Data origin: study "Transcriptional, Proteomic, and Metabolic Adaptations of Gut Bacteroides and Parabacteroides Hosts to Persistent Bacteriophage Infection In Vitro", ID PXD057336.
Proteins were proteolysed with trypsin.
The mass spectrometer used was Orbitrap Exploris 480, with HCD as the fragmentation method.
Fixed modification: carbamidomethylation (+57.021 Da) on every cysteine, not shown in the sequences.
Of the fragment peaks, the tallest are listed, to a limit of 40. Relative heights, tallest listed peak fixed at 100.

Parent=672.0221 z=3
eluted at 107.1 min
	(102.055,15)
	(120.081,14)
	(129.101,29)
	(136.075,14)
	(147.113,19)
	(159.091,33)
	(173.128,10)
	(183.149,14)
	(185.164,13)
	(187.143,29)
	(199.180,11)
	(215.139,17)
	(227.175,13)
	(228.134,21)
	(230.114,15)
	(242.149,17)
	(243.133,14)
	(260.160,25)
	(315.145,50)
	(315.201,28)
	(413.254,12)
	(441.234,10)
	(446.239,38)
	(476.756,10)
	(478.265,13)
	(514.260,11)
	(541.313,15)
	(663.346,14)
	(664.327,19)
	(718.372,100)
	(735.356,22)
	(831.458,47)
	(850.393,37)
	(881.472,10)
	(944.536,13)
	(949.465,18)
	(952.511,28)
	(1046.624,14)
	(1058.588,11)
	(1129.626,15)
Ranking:
* [Gln->pyro-Glu]-QSVVDKIQALVDAGEYPAK - 99%
Mods: cyclisation to pyroglutamate on the N-terminus
Formula: C90H144N22O30
Matched intensity: 32%
Fragment assignments:
	(102.055,15) imm E
	(120.081,14) ?
	(129.101,29) y1-H2O
	(136.075,14) imm Y
	(147.113,19) y1
	(159.091,33) ?
	(173.128,10) ?
	(183.149,14) ?
	(185.164,13) ?
	(187.143,29) ?
	(199.180,11) ?
	(215.139,17) ?
	(227.175,13) ?
	(228.134,21) ?
	(230.114,15) ?
	(242.149,17) ?
	(243.133,14) ?
	(260.160,25) ?
	(315.145,50) ?
	(315.201,28) y3
	(413.254,12) ?
	(441.234,10) b8 2+
	(446.239,38) ?
	(476.756,10) b9 2+
	(478.265,13) y4
	(514.260,11) ?
	(541.313,15) ?
	(663.346,14) ?
	(664.327,19) y6
	(718.372,100) ?
	(735.356,22) y7
	(831.458,47) ?
	(850.393,37) y8
	(881.472,10) b8
	(944.536,13) ?
	(949.465,18) y9
	(952.511,28) b9
	(1046.624,14) ?
	(1058.588,11) ?
	(1129.626,15) ?